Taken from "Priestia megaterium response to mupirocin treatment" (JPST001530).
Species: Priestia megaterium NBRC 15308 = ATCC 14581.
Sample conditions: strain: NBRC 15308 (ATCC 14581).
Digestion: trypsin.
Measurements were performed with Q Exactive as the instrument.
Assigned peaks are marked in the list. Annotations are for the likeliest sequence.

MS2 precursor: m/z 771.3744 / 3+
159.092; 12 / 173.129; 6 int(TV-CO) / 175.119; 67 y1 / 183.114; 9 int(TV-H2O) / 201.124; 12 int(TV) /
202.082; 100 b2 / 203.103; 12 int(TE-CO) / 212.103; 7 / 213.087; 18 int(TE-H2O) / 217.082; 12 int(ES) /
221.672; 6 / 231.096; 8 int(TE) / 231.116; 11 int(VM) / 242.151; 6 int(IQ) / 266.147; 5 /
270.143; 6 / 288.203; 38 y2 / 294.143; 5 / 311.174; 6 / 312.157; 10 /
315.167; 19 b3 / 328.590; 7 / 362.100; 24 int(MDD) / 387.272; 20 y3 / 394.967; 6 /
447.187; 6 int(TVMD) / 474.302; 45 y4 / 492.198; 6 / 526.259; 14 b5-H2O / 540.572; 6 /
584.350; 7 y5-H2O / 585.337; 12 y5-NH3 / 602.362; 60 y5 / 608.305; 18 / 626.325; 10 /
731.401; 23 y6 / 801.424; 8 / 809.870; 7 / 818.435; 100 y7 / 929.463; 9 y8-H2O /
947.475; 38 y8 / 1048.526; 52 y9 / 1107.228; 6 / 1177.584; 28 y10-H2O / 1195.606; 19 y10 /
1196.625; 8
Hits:
#1 SNIQTVMDDIFTESEQSVIR 99%
Mods: none | Share of listed intensity explained: 85% | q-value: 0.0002 | Protein match: Winged helix-turn-helix transcription repressor, HrcA DNA-binding family protein (BG04_20, A0A0B6AVI4) | Protein's organism: Priestia megaterium | Neutral mass: 2311.101 Da | Order not shown by the fragments: S1-N2, Q4-I10